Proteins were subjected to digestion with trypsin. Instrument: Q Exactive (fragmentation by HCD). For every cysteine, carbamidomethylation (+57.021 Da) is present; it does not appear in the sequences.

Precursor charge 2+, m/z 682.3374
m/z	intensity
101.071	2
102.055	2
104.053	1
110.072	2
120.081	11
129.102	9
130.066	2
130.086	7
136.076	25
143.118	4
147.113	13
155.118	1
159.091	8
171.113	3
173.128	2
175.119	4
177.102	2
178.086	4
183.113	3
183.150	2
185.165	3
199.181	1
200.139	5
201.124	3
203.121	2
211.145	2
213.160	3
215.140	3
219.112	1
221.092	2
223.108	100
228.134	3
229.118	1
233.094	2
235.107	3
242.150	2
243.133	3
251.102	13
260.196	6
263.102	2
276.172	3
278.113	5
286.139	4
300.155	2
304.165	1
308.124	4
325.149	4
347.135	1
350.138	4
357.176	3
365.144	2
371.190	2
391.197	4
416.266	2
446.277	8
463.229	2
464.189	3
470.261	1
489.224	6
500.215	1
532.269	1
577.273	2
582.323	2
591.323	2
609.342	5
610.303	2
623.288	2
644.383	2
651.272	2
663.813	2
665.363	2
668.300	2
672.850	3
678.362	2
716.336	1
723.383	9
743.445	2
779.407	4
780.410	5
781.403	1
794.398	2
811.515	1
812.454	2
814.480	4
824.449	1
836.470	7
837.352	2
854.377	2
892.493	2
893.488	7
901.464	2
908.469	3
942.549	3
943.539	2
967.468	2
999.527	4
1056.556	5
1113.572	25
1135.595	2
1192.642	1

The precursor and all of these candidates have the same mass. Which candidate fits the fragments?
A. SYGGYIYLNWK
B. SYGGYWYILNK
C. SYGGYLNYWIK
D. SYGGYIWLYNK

Best fit: C

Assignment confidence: almost certain
Fragment assignments:
m/z 129.10: y1-H2O
m/z 130.09: y1-NH3
m/z 136.08: immonium Y
m/z 147.11: y1
m/z 159.09: immonium W
m/z 200.14: int. LN-CO
m/z 221.09: int. YG
m/z 223.11: a2
m/z 228.13: int. LN
m/z 233.09: b2-H2O
m/z 251.10: b2
m/z 260.20: y2
m/z 278.11: int. NY
m/z 308.12: b3
m/z 347.14: b4-H2O
m/z 365.14: b4
m/z 391.20: int. YLN
m/z 446.28: y3
m/z 464.19: int. NYW
m/z 577.27: int. LNYW
m/z 609.34: y4
m/z 623.29: b6-H2O
m/z 723.38: y5
m/z 836.47: y6
m/z 999.53: y7
m/z 1056.56: y8
m/z 1113.57: y9